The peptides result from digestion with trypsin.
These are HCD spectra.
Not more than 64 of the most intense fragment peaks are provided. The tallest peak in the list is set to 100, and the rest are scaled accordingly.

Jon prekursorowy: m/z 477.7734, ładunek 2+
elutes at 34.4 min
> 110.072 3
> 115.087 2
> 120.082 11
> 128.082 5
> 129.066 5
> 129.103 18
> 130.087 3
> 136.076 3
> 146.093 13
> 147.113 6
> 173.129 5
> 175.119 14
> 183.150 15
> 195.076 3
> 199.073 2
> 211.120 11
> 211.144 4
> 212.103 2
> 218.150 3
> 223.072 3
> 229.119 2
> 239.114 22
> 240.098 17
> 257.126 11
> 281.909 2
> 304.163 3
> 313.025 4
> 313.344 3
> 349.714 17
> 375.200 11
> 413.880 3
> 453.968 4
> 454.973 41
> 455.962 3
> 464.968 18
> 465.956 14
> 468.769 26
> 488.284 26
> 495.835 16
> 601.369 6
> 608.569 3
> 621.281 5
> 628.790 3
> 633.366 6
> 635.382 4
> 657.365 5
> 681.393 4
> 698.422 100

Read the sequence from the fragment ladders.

The neutral mass is 953.532 Da for the 2+ precursor at m/z 477.7734.

The y series is read from the C-terminus and starts from water plus a proton (19.018):
y1 175.119: +156.101 = R
y2 304.163: +129.044 = E
y3 375.200: +71.037 = A
y4 488.284: +113.084 = L/I
y5 601.369: +113.085 = L/I
y6 698.422: +97.053 = P
From the last y ion to the whole peptide (MH+): 256.12 = maybe Q + Q

So far the sequence reads [gap 256.12]PLLAER, with masses in place of the unread parts. Each L may be isoleucine.

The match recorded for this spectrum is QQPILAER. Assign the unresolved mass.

256.12 = QQ (calculated 256.117)
Calculated mass 953.529 Da; observed 953.532 Da.

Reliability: 99%
Fragment assignments:
ion	m/z
y1	175.119
internal PI-CO	183.150
internal PI	211.144
b2-H2O	239.114
b2-NH3	240.098
b2	257.126
y2	304.163
y6(2+)	349.714
y3	375.200
precursor-H2O(2+)	468.769
y4	488.284
y5	601.369
y6-NH3	681.393
y6	698.422